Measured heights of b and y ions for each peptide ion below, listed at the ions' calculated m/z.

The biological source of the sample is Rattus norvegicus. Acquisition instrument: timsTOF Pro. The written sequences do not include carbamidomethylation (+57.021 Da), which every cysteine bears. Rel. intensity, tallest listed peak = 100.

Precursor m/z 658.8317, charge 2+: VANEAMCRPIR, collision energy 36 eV
285.156|87.2 <b3>
385.256|100.0 <y3>
414.198|92.3 <b4>
485.235|57.3 <b5>
616.276|39.3 <b6>
701.388|47.9 <y5>
832.428|45.3 <y6>
903.465|9.4 <y7>
932.408|54.7 <b8>
1029.460|71.8 <b9>
1142.545|39.3 <b10>

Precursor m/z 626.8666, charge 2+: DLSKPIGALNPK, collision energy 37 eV
229.118|45.8 <b2>
244.166|51.8 <y2>
358.208|47.0 <y3>
471.293|32.7 <y4>
542.330|19.6 <y5>
599.351|40.5 <y6>
654.382|38.7 <b6>
712.435|33.3 <y7>
782.441|26.2 <b8>
809.488|100.0 <y8>
895.525|28.6 <b9>
937.583|11.9 <y9>
1009.568|38.1 <b10>
1024.615|21.4 <y10>

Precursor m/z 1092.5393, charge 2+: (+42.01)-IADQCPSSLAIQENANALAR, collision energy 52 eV
227.139|20.6 <b2>
246.156|42.2 <y2>
342.166|25.2 <b3>
359.240|42.2 <y3>
430.277|19.7 <y4>
470.225|70.2 <b4>
544.320|32.6 <y5>
615.357|26.6 <y6>
630.255|100.0 <b5>
727.308|17.9 <b6>
729.400|33.5 <y7>
814.340|10.6 <b7>
858.443|25.7 <y8>
901.372|23.4 <b8>
986.501|21.1 <y9>
1014.456|18.8 <b9>
1085.493|17.0 <b10>
1099.585|19.7 <y10>
1170.623|16.1 <y11>
1198.577|15.1 <b11>
1283.707|15.6 <y12>
1457.771|12.8 <y14>
1554.823|15.6 <y15>

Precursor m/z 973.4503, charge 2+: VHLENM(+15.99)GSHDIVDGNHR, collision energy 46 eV
426.221|100.0 <y3>
479.261|80.0 <b4>
483.242|81.1 <y4>
598.269|42.2 <y5>
697.338|92.2 <y6>
810.422|46.7 <y7>
884.393|60.0 <b8>
925.449|44.4 <y8>
1062.508|64.5 <y9>
1348.631|38.9 <b12>
1467.639|41.1 <y13>

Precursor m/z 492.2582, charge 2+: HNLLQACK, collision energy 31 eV
252.109|57.8 <b2>
307.143|53.4 <y2>
365.193|46.0 <b3>
378.181|72.7 <y3>
478.277|47.8 <b4>
506.239|49.1 <y4>
606.336|50.9 <b5>
619.323|56.5 <y5>
677.373|59.0 <b6>
732.407|100.0 <y6>
837.404|21.1 <b7>
846.450|63.3 <y7>

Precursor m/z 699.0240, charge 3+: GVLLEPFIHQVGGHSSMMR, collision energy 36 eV
270.181|100.0 <b3>
512.308|96.8 <b5>
611.264|47.9 <y5>
613.779|95.8 <y11++>
743.856|52.1 <y13++>
748.323|73.4 <y6>
756.429|61.7 <b7>
792.382|68.1 <y14++>
805.344|44.7 <y7>
856.903|59.6 <y15++>
862.366|50.0 <y8>
913.445|92.5 <y16++>
961.434|72.4 <y9>
969.987|33.0 <y17++>
1583.757|9.6 <y14>

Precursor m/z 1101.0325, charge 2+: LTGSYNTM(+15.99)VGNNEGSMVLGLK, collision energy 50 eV
317.218|100.0 <y3>
430.302|50.6 <y4>
522.256|61.7 <b5>
636.299|75.3 <b6>
737.346|45.7 <b7>
804.465|96.3 <y8>
983.450|66.7 <b9>
1047.550|39.5 <y10>
1161.593|72.9 <y11>
1218.615|69.1 <y12>

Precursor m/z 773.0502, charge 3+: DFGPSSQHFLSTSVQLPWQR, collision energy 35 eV
263.103|88.1 <b2>
293.658|85.6 <y4++>
320.124|31.3 <b3>
417.177|70.4 <b4>
463.764|52.5 <y7++>
489.257|56.8 <y3>
502.217|70.4 <b9++>
504.209|43.2 <b5>
586.310|94.1 <y4>
601.320|64.4 <y10++>
652.799|44.9 <b12++>
699.394|81.3 <y5>
731.396|39.0 <y12++>
745.849|15.3 <b14++>
809.878|70.4 <b15++>
827.452|100.0 <y6>
856.358|46.6 <b8>
866.420|45.8 <b16++>
907.471|37.3 <y15++>
926.521|41.5 <y7>
999.513|16.1 <y17++>
1003.427|19.5 <b9>
1013.553|37.3 <y8>
1028.024|89.8 <y18++>
1114.600|40.7 <y9>
1116.511|65.2 <b10>
1201.632|11.0 <y10>
1203.543|21.2 <b11>

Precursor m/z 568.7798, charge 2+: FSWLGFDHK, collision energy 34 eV
284.172|25.5 <y2>
399.199|43.9 <y3>
421.187|14.8 <b3>
534.271|20.0 <b4>
546.267|9.4 <y4>
603.289|100.0 <y5>
716.373|76.9 <y6>
902.452|29.3 <y7>
989.484|12.5 <y8>

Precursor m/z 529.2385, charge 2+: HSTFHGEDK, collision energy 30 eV
585.263|78.6 <y5>
610.273|17.9 <b5>
732.331|66.1 <y6>
796.337|91.1 <b7>
833.379|89.3 <y7>
911.364|100.0 <b8>
920.411|60.7 <y8>

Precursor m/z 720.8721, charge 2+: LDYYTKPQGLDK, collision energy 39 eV
229.118|56.8 <b2>
262.140|36.3 <y2>
392.182|55.5 <b3>
432.245|32.9 <y4>
656.293|63.0 <b5>
657.357|60.3 <y6>
784.388|24.7 <b6>
785.452|100.0 <y7>
886.499|33.6 <y8>
1009.499|27.4 <b8>
1049.563|39.7 <y9>
1066.520|16.4 <b9>
1212.626|32.9 <y10>
1294.631|26.7 <b11>
1327.653|6.8 <y11>

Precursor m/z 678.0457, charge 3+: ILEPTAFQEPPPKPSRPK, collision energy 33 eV
356.218|100.0 <b3>
502.306|80.0 <y9++>
566.827|78.3 <y10++>
704.391|55.0 <y12++>
790.433|48.3 <y14++>
838.960|67.5 <y15++>
960.023|51.7 <y17++>
1003.605|39.2 <y9>